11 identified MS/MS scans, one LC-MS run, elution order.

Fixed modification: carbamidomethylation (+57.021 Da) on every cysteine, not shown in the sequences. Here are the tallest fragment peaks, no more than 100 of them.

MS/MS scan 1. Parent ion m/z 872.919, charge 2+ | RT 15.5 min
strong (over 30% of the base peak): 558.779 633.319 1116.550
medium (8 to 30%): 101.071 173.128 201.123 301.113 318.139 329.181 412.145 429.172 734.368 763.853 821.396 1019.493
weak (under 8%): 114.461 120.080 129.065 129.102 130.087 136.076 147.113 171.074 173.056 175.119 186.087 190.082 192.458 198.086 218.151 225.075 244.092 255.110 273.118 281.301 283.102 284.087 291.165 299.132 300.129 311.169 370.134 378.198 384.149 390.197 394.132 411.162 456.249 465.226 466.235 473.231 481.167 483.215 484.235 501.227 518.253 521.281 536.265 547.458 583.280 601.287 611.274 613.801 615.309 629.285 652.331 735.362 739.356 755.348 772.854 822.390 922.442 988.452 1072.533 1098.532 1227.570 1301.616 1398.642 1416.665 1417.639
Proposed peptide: SIQN(deam)GQPPTSTPASSGSK 0.99
Share of listed intensity explained: 78%
Fragment annotation: immonium Q at 101.071; y1-H2O at 129.102; y1-NH3 at 130.087; y1 at 147.113; internal-N(deam)G at 173.056; a2 at 173.128; internal-GQ at 186.087; b2 at 201.123; internal-QN(deam) at 244.092; y3 at 291.165; internal-QN(deam)G at 301.113; b3-H2O at 311.169; b3 at 329.181; y4 at 378.198; internal-QN(deam)GQ at 429.172; y5 at 465.226; a5 at 473.231; b5-H2O at 483.215; internal-PPTST at 484.235; b5 at 501.227; y6-H2O at 518.253; y6 at 536.265; y12 2+ at 558.779; b6-H2O at 611.274; y13-H2O 2+ at 613.801; y7-H2O at 615.309; b6 at 629.285; y7 at 633.319; y8 at 734.368; y16-H2O 2+ at 763.853; y16 2+ at 772.854; y9 at 821.396; y10 at 922.442; y11 at 1019.493; y12-H2O at 1098.532; y12 at 1116.550; y13-NH3 at 1227.570; y14 at 1301.616; y15-H2O at 1398.642; y15 at 1416.665

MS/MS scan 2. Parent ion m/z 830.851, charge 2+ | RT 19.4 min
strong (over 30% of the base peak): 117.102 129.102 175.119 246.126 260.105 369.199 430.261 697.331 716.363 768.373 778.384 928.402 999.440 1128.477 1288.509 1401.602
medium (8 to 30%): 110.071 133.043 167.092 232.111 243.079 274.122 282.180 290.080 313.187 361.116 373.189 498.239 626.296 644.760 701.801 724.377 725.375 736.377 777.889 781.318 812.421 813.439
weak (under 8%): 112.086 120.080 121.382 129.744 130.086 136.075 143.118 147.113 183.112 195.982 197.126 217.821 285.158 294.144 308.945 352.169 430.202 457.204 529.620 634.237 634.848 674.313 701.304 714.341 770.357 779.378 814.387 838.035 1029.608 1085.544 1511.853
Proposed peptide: VCLCEACAAQEHRG 0.99
Share of listed intensity explained: 56%
Fragment annotation: immonium H at 110.071; immonium R-NH3 at 112.086; immonium C(cam) at 133.043; a2 at 232.111; internal-CL-CO at 246.126; b2 at 260.105; internal-CL at 274.122; internal-CE at 290.080; y3-NH3 at 352.169; internal-CEA at 361.116; y3 at 369.199; b3 at 373.189; y4 at 498.239; y5 at 626.296; y11 2+ at 644.760; y6 at 697.331; y12 2+ at 701.304; y7 at 768.373; y13 2+ at 781.318; y8 at 928.402; y9 at 999.440; y10 at 1128.477; y11 at 1288.509; y12 at 1401.602

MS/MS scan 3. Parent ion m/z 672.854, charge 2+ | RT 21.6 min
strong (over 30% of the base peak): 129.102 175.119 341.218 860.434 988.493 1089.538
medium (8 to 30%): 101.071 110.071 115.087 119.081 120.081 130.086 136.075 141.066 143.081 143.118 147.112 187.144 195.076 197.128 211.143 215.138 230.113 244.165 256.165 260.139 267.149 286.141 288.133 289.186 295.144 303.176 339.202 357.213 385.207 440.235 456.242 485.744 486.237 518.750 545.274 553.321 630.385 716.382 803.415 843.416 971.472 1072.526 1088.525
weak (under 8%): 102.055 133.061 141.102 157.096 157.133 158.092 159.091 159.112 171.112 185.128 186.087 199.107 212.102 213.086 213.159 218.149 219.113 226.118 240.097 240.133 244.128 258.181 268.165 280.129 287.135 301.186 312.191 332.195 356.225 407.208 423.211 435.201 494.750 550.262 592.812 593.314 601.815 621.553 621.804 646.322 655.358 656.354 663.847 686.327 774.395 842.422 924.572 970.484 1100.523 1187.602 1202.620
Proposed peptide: AALTQGSYLHQR 0.99
Share of listed intensity explained: 57%
Fragment annotation: immonium Q at 101.071; immonium H at 110.071; a2 at 115.087; immonium Y at 136.075; b2 at 143.081; internal-AL-CO at 157.133; y1-NH3 at 158.092; y1 at 175.119; internal-AL at 185.128; internal-QG at 186.087; internal-LT-CO at 187.144; internal-LT-H2O at 197.128; internal-TQ-H2O at 212.102; internal-LT at 215.138; internal-TQ at 230.113; b3 at 256.165; internal-TQG at 287.135; y2 at 303.176; b4-H2O at 339.202; b4 at 357.213; y3-NH3 at 423.211; y3 at 440.235; y8-H2O 2+ at 485.744; y8-NH3 2+ at 486.237; y8 2+ at 494.750; y9 2+ at 545.274; y4 at 553.321; y10-H2O 2+ at 592.812; y10-H2O 2+ 13C at 593.314; y10 2+ at 601.815; prec-H2O 2+ at 663.847; y5 at 716.382; y6 at 803.415; y7-H2O at 842.422; y7-NH3 at 843.416; y7 at 860.434; y8-H2O at 970.484; y8-NH3 at 971.472; y8 at 988.493; y9 at 1089.538; y10 at 1202.620

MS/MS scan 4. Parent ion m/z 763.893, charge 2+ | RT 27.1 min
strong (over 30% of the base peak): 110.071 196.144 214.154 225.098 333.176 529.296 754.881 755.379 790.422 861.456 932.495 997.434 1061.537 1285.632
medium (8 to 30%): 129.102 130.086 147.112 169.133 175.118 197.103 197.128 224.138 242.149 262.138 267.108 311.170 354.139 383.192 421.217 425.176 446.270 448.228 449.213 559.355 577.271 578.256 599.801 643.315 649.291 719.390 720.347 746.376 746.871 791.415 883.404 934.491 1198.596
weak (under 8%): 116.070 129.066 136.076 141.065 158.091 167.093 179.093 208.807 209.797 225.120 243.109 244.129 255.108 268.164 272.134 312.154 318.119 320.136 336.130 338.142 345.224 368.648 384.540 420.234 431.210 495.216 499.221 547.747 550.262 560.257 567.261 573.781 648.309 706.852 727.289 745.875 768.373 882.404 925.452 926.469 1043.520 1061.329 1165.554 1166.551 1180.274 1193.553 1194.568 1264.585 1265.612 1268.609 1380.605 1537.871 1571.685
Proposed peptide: QISHEAAACITGLR 0.99
Share of listed intensity explained: 64%
Fragment annotation: immonium H at 110.071; y1-NH3 at 158.091; y1 at 175.118; internal-SH-CO at 197.103; a2 at 214.154; b2-H2O at 224.138; internal-SH at 225.098; b2-NH3 at 225.120; b2 at 242.149; internal-HE at 267.108; b3-H2O at 311.170; b3-NH3 at 312.154; internal-HEA-H2O at 320.136; internal-SHE-H2O at 336.130; internal-HEA at 338.142; y3 at 345.224; internal-SHE at 354.139; internal-SHEA at 425.176; y4 at 446.270; b4-H2O at 448.228; b4-NH3 at 449.213; y5 at 559.355; b5-H2O at 577.271; b5-NH3 at 578.256; y11 2+ at 599.801; y12 2+ at 643.315; b6-H2O at 648.309; b6-NH3 at 649.291; y6 at 719.390; prec-H2O 2+ at 754.881; prec-NH3 2+ at 755.379; y7 at 790.422; y8 at 861.456; y9 at 932.495; y10-H2O at 1043.520; y10 at 1061.537; y11 at 1198.596; y12-NH3 at 1268.609; y12 at 1285.632

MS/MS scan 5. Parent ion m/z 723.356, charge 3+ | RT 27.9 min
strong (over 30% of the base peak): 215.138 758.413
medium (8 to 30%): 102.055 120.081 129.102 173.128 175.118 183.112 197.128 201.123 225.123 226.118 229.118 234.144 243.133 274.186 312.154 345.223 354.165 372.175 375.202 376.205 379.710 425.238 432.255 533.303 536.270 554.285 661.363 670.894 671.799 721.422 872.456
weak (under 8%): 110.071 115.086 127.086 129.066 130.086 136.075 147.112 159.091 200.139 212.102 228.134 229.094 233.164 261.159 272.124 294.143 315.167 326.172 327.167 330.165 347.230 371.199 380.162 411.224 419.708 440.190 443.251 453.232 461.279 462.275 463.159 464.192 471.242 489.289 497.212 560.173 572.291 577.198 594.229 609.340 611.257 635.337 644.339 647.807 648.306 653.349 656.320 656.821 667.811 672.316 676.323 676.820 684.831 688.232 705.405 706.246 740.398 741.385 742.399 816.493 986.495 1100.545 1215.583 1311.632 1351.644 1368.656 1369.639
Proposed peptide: EIEVTVEGPNNNNPQTSAVR 0.99
Share of listed intensity explained: 63%
Fragment annotation: a1 at 102.055; internal-VT-CO at 173.128; y1 at 175.118; internal-VT-H2O at 183.112; internal-VT at 201.123; internal-PN at 212.102; a2 at 215.138; b2-H2O at 225.123; internal-PQ at 226.118; internal-NN at 229.094; internal-EV at 229.118; b2 at 243.133; y2 at 274.186; internal-EVT-H2O at 312.154; internal-PQT at 327.167; internal-EVT at 330.165; y3 at 345.223; b3-H2O at 354.165; y7-NH3 2+ at 371.199; b3 at 372.175; y7 2+ at 379.710; y4 at 432.255; internal-PNNN at 440.190; a4 at 443.251; b4-H2O at 453.232; b4 at 471.242; y5 at 533.303; b5-H2O at 554.285; b5 at 572.291; y6-NH3 at 644.339; y12-NH3 2+ at 647.807; y12-NH3 2+ 13C at 648.306; b6-H2O at 653.349; y12 2+ at 656.320; y12 2+ 13C at 656.821; y6 at 661.363; y13-NH3 2+ at 676.323; y13-NH3 2+ 13C at 676.820; y13 2+ at 684.831; y7-H2O at 740.398; y7-NH3 at 741.385; y7 at 758.413; y8 at 872.456; y9 at 986.495; y10 at 1100.545; y12 at 1311.632; y13 at 1368.656

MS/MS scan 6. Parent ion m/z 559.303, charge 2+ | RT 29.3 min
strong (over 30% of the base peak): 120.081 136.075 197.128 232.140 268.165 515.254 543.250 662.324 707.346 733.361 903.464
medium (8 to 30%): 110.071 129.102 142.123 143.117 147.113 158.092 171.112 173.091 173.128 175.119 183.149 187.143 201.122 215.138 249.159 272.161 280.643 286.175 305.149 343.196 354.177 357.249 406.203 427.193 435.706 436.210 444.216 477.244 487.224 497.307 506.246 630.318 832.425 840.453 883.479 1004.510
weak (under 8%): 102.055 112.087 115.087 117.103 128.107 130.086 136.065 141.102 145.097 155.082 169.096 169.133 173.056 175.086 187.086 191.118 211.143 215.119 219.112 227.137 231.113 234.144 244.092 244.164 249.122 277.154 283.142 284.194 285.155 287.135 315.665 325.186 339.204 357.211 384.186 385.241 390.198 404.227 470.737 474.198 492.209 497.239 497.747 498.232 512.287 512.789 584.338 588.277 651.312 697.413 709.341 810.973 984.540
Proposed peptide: ITAVAFAPDGR 0.99
Share of listed intensity explained: 56%
Fragment annotation: immonium R-NH3 at 112.087; immonium F at 120.081; internal-AP-CO at 141.102; internal-AV-CO at 143.117; internal-TA-CO at 145.097; internal-TA-H2O at 155.082; y1-NH3 at 158.092; internal-AP at 169.096; internal-AV at 171.112; internal-DG at 173.056; internal-TA at 173.091; y1 at 175.119; a2 at 187.143; internal-AF-CO at 191.118; b2-H2O at 197.128; b2 at 215.138; internal-AF at 219.112; y2 at 232.140; b3-H2O at 268.165; internal-TAV at 272.161; b3 at 286.175; internal-TAVA at 343.196; a4 at 357.249; b4 at 385.241; y4-NH3 at 427.193; y4 at 444.216; y5-H2O at 497.239; y5-NH3 at 498.232; y5 at 515.254; y6 at 662.324; y7 at 733.361; y8 at 832.425; y9 at 903.464; y10 at 1004.510

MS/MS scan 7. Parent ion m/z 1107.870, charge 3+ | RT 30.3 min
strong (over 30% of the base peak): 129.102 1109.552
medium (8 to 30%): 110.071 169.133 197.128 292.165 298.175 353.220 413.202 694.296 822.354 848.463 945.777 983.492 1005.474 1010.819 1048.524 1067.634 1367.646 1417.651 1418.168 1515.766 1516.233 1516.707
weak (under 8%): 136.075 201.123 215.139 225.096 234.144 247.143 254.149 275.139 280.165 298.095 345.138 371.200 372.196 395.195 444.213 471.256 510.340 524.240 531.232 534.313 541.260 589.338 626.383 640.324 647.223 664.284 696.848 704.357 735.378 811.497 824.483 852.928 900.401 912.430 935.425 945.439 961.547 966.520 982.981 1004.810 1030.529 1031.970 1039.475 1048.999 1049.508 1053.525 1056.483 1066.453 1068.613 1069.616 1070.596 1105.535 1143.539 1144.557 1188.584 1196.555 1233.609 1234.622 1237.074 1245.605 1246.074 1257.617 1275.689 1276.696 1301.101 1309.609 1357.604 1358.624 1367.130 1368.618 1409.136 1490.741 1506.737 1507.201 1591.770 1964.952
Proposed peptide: YKPVTN(deam)QVECHPYLTQEKLIQYCHSKG 0.90
Share of listed intensity explained: 28%
Fragment annotation: immonium H at 110.071; immonium Y at 136.075; b2-NH3 at 275.139; internal-PVT-H2O at 280.165; b2 at 292.165; internal-PVT at 298.175; internal-TN(deam)Q at 345.138; b3-H2O at 371.200; b3-NH3 at 372.196; internal-PVTN(deam) at 413.202; b4-NH3 at 471.256; b5 at 589.338; internal-PVTN(deam)QV at 640.324; b6 at 704.357; y14 2+ at 852.928; y16 2+ at 982.981; y9 at 1105.535; y10 at 1233.609; y20-NH3 2+ at 1237.074; y20 2+ at 1245.605; y21-NH3 2+ at 1301.101; y21 2+ at 1309.609; b11 at 1357.604; y22-NH3 2+ at 1358.624; y22 2+ at 1367.130; b22 2+ at 1367.646; y23-NH3 2+ at 1409.136; y23 2+ at 1417.651; y12 at 1490.741; y25-H2O 2+ at 1506.737; b24-H2O 2+ at 1507.201; b24 2+ at 1516.233; y13 at 1591.770; y16 at 1964.952

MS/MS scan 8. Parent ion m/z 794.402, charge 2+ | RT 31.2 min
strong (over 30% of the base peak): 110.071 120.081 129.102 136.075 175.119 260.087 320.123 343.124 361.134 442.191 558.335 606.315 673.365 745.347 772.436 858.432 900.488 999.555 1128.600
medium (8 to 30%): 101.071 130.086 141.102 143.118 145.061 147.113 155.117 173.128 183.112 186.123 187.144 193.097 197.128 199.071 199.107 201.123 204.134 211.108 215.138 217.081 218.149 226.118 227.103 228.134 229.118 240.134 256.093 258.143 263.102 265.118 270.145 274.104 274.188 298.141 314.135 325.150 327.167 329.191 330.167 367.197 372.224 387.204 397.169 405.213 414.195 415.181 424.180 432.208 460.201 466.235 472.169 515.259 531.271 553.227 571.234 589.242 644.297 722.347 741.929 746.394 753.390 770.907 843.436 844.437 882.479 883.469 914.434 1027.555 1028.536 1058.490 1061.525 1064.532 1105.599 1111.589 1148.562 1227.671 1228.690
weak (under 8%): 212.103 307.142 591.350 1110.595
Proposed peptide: SGDTVEVQVN(deam)GNLVR 0.99
Share of listed intensity explained: 40%
Fragment annotation: immonium Q at 101.071; b2 at 145.061; y1 at 175.119; internal-GDT-H2O at 256.093; b3 at 260.087; internal-GDT at 274.104; y2 at 274.188; internal-TVE at 330.167; b4-H2O at 343.124; b4 at 361.134; a5 at 432.208; b5-H2O at 442.191; b5 at 460.201; y5 at 558.335; b6-H2O at 571.234; b6 at 589.242; y6 at 673.365; y7 at 772.436; y8-NH3 at 883.469; y8 at 900.488; y9 at 999.555; y10-H2O at 1110.595; y10 at 1128.600; y11 at 1227.671

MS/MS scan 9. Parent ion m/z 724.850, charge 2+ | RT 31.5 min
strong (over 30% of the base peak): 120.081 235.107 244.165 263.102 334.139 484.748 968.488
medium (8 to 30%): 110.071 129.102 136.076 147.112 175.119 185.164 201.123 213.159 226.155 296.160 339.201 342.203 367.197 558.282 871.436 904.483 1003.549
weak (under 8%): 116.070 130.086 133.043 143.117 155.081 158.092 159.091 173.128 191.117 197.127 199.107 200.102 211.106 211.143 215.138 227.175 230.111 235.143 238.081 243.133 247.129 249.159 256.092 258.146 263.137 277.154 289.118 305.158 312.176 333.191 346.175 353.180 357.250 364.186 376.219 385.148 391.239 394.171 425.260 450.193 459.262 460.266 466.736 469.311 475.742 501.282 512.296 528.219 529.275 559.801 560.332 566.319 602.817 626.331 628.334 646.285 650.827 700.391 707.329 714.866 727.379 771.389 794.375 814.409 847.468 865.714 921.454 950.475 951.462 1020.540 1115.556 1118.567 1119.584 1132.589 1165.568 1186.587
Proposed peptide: DFAFPGSTNSLHR 0.99
Share of listed intensity explained: 53%
Fragment annotation: immonium H at 110.071; immonium F at 120.081; internal-PG at 155.081; y1-NH3 at 158.092; internal-SL-CO at 173.128; y1 at 175.119; internal-SL at 201.123; a2 at 235.107; b2 at 263.102; y2 at 312.176; b3 at 334.139; y3 at 425.260; y9-H2O 2+ at 475.742; y9 2+ at 484.748; y4 at 512.296; y10 2+ at 558.282; y5 at 626.331; y6 at 727.379; y7 at 814.409; y8 at 871.436; y9-H2O at 950.475; y9-NH3 at 951.462; y9 at 968.488; y10 at 1115.556; y11 at 1186.587

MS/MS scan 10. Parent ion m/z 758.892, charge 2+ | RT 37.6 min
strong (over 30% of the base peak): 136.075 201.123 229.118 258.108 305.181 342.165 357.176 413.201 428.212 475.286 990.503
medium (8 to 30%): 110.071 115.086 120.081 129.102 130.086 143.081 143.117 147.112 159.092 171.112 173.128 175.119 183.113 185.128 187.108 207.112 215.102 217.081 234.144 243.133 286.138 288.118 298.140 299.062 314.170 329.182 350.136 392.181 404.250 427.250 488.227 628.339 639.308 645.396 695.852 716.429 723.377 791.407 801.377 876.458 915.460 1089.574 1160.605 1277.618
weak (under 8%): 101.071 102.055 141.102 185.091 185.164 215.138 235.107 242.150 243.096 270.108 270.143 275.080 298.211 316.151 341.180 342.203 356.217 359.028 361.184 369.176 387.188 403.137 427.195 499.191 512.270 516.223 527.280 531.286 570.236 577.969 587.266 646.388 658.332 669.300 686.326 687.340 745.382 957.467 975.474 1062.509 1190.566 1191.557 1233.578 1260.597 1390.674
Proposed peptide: (carb)-VDVAVNCAGIAVASK 0.99
Share of listed intensity explained: 37%
Fragment annotation: a1 at 115.086; y1-H2O at 129.102; y1-NH3 at 130.086; b1 at 143.081; y1 at 147.112; y2 at 234.144; internal-AGI at 242.150; b2 at 258.108; internal-DVA at 286.138; y3 at 305.181; a3 at 329.182; b3 at 357.176; internal-NCAG at 403.137; y4 at 404.250; b4 at 428.212; y5 at 475.286; b5 at 527.280; y7 at 645.396; y8 at 716.429; y9 at 876.458; y10 at 990.503; y11 at 1089.574; y12 at 1160.605

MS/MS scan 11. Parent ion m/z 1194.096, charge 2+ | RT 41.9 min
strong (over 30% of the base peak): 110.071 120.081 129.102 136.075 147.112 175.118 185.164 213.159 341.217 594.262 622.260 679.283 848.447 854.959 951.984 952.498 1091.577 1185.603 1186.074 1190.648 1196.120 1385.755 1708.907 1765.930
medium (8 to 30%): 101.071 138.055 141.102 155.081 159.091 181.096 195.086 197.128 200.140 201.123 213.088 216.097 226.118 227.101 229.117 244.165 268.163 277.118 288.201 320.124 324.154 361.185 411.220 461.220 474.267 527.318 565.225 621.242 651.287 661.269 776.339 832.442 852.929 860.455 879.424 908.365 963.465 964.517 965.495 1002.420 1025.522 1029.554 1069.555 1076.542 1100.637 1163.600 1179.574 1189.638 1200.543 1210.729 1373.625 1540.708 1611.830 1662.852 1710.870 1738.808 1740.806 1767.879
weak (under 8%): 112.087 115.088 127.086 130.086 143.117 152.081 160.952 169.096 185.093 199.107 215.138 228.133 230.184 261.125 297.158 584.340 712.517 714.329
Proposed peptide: SYSFHGPPEPVLLDSSSILADR 0.99
Share of listed intensity explained: 59%
Fragment annotation: immonium H at 110.071; immonium R-NH3 at 112.087; immonium F at 120.081; internal-GP-CO at 127.086; immonium Y at 136.075; internal-GP at 155.081; y1 at 175.118; internal-VL-CO at 185.164; internal-HG at 195.086; internal-PV at 197.128; internal-PE-CO at 199.107; internal-SI at 201.123; internal-VL at 213.159; internal-PE at 227.101; internal-LD at 229.117; b3-H2O at 320.124; internal-PPE at 324.154; y3 at 361.185; y4 at 474.267; a5 at 594.262; b5 at 622.260; a6 at 651.287; b6-H2O at 661.269; b6 at 679.283; b7 at 776.339; y8 at 848.447; y16 2+ at 854.959; y18 2+ at 951.984; y9 at 963.465; b9 at 1002.420; y19 2+ at 1025.522; y10 at 1076.542; prec-NH3 2+ at 1185.603; y11 at 1189.638; y11 13C at 1190.648; y13 at 1385.755; y15 at 1611.830; y16 at 1708.907; y17 at 1765.930

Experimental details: Sample from Homo sapiens. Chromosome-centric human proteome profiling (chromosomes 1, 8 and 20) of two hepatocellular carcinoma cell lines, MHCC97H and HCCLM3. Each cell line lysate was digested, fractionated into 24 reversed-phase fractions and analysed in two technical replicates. Sample details: run type: fraction series; strain: MHCC97H; material: cells; health: hepatocellular carcinoma; method: Q Exactive, data-dependent LC-MS/MS. The fragments were produced by HCD.